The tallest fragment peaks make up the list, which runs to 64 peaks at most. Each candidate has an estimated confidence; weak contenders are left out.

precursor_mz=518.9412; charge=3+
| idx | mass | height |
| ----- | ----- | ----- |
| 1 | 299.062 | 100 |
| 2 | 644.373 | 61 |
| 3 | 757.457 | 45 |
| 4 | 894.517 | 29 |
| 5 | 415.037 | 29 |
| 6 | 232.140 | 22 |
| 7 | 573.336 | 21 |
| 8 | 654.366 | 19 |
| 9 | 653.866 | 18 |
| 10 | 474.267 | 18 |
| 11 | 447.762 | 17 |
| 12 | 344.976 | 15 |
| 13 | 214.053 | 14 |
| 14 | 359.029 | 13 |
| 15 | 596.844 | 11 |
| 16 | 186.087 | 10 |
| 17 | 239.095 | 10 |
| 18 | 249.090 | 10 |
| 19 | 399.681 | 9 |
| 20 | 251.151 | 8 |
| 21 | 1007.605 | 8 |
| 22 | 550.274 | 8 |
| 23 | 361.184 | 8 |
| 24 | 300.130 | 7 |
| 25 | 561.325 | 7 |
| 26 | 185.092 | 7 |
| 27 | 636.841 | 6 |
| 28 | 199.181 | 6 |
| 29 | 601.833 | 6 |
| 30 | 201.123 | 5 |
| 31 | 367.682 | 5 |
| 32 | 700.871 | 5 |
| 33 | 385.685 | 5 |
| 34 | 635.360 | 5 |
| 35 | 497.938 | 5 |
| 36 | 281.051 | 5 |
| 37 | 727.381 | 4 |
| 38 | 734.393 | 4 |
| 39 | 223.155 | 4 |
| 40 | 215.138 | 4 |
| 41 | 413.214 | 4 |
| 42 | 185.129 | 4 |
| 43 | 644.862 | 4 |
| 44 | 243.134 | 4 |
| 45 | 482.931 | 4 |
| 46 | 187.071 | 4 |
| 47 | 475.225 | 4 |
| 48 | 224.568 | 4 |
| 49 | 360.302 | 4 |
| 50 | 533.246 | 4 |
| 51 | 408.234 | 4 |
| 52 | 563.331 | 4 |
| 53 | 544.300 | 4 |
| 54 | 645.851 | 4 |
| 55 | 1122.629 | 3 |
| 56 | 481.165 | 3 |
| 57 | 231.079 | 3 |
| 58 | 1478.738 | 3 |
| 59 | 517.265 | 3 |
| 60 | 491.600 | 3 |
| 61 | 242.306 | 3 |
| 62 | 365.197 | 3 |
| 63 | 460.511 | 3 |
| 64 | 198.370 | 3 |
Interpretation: TM[Oxidation]NANLHLAVLEGR
Chance of being right: 99%
Calculated mass: 1553.7984 Da | Explained intensity: 55% | Cleavages seen: 12 of 13 | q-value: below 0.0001 | Protein: Imidazoleglycerol-phosphate dehydratase (hisB, Q8KEF4) | Organism: Chlorobaculum tepidum | Order not fixed by the main ion series: G13-R14
Peak identities:
| m/z | ion |
|---|---|
| 185.092 | b2-CH4SO |
| 185.129 | internal LA |
| 186.087 | internal NA |
| 187.071 | internal EG |
| 215.138 | internal LE-CO |
| 223.155 | internal LH-CO |
| 231.079 | b2-H2O |
| 232.140 | y2 |
| 243.134 | internal LE |
| 249.090 | b2 |
| 251.151 | internal LH |
| 300.130 | internal NAN |
| 361.184 | y3 |
| 399.681 | b7^2 |
| 413.214 | internal NANL |
| 447.762 | y8^2 |
| 474.267 | y4 |
| 561.325 | y10^2 |
| 573.336 | y5 |
| 596.844 | y11^2 |
| 644.373 | y6 |
| 644.862 | y12-H2O^2 |
| 653.866 | y12^2 |
| 654.366 | y12^2 iso1 |
| 727.381 | y13^2 |
| 757.457 | y7 |
| 894.517 | y8 |
| 1007.605 | y9 |

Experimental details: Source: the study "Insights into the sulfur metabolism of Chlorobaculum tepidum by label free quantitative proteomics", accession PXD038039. The biological material was derived from Chlorobaculum tepidum TLS. The sample: material: whole cell lysate; time: 40 hours post incubation. Peptides were generated by digestion with trypsin. MS2 fragmentation method: HCD.